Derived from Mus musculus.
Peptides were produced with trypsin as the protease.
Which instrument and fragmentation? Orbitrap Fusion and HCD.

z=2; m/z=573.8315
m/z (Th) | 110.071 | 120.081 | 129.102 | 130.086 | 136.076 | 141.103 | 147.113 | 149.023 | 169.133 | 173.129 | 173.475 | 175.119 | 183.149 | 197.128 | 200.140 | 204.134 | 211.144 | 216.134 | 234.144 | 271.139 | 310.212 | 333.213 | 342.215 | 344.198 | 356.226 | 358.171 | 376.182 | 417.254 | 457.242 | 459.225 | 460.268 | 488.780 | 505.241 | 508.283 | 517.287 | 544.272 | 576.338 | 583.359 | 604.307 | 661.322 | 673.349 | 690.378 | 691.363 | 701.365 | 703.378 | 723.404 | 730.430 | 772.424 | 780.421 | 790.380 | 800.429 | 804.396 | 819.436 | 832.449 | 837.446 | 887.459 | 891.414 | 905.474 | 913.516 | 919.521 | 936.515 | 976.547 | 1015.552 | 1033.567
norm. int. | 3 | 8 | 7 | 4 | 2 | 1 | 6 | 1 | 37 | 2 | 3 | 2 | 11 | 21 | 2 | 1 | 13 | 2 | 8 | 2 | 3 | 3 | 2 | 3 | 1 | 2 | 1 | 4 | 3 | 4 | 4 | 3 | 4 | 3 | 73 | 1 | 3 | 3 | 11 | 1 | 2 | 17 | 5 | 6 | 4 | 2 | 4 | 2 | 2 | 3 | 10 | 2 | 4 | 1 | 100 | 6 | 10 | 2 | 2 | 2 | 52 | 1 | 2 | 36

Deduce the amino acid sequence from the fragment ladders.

The precursor sits at m/z 573.8315 with charge 2+, so the neutral mass is 1145.648 Da.

The y-ion series, read from the C-terminus, with a start of 19.018 (water plus a proton):
y1 147.113: +128.095 = K
y2 234.144: +87.031 = S
y3 333.213: +99.069 = V
y ion 690.378: +357.165 = a gap (residues unknown)
y ion 837.446: +147.068 = F
y ion 936.515: +99.069 = V
y ion 1033.567: +97.052 = P
What remains between the final y ion and the whole peptide (MH+)? 113.09 = L/I

b series read N-terminus first; origin at a proton (1.007):
b2 211.144: +210.137 = tentatively L/I + P, order unknown
b3 310.212: +99.068 = V
b ion 913.516: +603.304 = a gap (residues unknown)
Gap between the last b ion and the whole peptide (MH+, less water): 215.13 = tentatively K + S, order unknown

These singly charged ions give only part of the sequence: LPVF<357.165>VSK. I and L are not distinguished.

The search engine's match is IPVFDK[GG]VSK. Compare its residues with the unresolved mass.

Gap 357.165 -> DK[GG] (357.165)
Whole peptide: calculated 1145.644 Da, measured 1145.648.

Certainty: 99%
Fragment annotation: 837.446 is y6; 517.287 is y8^2+; 936.515 is y7; 169.133 is int PV-CO; 1033.567 is y8; 197.128 is int PV; 690.378 is y5; 211.144 is b2; 604.307 is int VFDK[GG]; 183.149 is a2; 800.429 is int PVFDK[GG]V; 234.144 is y2; 120.081 is imm. F; 129.102 is y1-H2O; 147.113 is y1; 701.365 is int PVFDK[GG]; 459.225 is int PVFD; 505.241 is int FDK[GG]; 819.436 is y6-H2O; 130.086 is y1-NH3; 344.198 is int PVF; 310.212 is b3; 333.213 is y3; 457.242 is int DK[GG]V; 508.283 is y8-H2O^2+; 216.134 is y2-H2O; 673.349 is y5-NH3; 342.215 is int K[GG]V; 1015.552 is y8-H2O; 358.171 is int DK[GG]; 913.516 is b7; 544.272 is int DK[GG]VS